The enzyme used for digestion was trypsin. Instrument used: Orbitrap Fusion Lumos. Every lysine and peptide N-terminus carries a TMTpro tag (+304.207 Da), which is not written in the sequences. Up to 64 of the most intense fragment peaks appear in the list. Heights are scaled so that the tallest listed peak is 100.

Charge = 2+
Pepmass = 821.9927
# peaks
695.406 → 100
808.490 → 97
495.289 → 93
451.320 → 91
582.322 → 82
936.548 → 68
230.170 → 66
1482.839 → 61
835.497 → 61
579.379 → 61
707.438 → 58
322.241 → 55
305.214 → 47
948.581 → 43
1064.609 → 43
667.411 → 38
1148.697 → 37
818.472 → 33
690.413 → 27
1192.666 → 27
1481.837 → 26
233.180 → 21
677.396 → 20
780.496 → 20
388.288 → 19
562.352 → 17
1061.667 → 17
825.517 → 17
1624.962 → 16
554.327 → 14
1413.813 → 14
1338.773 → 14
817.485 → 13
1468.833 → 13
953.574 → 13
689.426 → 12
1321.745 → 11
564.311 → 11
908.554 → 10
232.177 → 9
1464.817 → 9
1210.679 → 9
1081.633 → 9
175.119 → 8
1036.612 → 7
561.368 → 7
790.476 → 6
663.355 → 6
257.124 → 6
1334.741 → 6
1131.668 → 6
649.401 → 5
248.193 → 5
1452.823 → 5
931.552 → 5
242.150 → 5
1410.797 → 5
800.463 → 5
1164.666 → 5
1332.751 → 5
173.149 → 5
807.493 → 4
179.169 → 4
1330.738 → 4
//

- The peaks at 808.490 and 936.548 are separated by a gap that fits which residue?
  Observed 128.058, residue mass 128.059, matched to glutamine (Q).

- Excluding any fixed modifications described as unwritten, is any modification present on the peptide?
  Modified: yes (oxidation to kynurenine on W1).

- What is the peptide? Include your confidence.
    W(kyn)SLLQQQK (confidence 90%)

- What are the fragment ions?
  242.150 (internal-LQ), 257.124 (internal-QQ), 305.214 (tag ion), 451.320 (y1), 495.289 (b1), 554.327 (a2), 561.368 (y2-H2O), 562.352 (y2-NH3), 564.311 (b2-H2O), 579.379 (y2), 582.322 (b2), 667.411 (a3), 677.396 (b3-H2O), 689.426 (y3-H2O), 690.413 (y3-NH3), 695.406 (b3), 707.438 (y3), 780.496 (a4), 790.476 (b4-H2O), 808.490 (b4), 817.485 (y4-H2O), 818.472 (y4-NH3), 835.497 (y4), 908.554 (a5), 931.552 (y5-NH3), 936.548 (b5), 948.581 (y5), 1036.612 (a6), 1061.667 (y6), 1064.609 (b6), 1131.668 (y7-NH3), 1148.697 (y7), 1164.666 (a7), 1192.666 (b7)

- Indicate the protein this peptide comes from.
  Keratin, type II cytoskeletal 8 (Krt8, P11679), residues 129 to 136.

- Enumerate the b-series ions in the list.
  b1, b2, b3, b4, b5, b6 and b7.

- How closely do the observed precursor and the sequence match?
  Since the calculated m/z is 821.9922, the error works out to +0.6 ppm.